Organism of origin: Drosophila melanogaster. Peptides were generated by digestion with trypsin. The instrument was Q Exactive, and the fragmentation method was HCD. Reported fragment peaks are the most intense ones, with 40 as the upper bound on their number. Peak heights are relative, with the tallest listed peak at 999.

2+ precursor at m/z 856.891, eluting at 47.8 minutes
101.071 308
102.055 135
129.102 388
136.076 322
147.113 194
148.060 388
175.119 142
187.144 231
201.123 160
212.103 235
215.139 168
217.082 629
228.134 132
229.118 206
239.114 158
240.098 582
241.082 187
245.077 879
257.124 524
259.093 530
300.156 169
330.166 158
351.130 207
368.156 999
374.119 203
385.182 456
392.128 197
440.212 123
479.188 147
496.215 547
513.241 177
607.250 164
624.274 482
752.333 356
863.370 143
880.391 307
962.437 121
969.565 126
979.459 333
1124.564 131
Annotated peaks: 148.060: y1; 392.128: y3; 240.098: b2; 368.156: b3; 496.215: b4; 624.274: b5; 752.333: b6; 880.391: b7; 979.459: b8; 259.093: y2-18; 374.119: y3-18; 351.130: b3-17; 479.188: b4-17; 607.250: b5-17; 863.370: b7-17; 962.437: b8-17; 212.103: a2; 187.144: internal TI-28; 201.123: internal ID-28; 215.139: internal TI; 217.082: internal DE-28; 228.134: internal QV; 229.118: internal ID; 245.077: internal DE; 257.124: internal QQ; 330.166: internal TID; 385.182: internal QQQ; 513.241: internal QQQQ; 101.071: Imm-Q; 102.055: Imm-E
Putative IDs:
  [-17.0265]-QQQQQQQVQTIDEE: almost certain
Modified residues: cyclisation to pyroglutamate on the N-terminus | Matched intensity: 84% | Bond coverage: 9 of 13 | From protein: Eukaryotic translation initiation factor 3 subunit C (eIF3c, A1ZAX1) | Location: 897-910 | Organism: Drosophila melanogaster | Neutral mass: 1711.767 Da | Stretches of unproven order: Q1-Q2, Q9-I11, D12-E13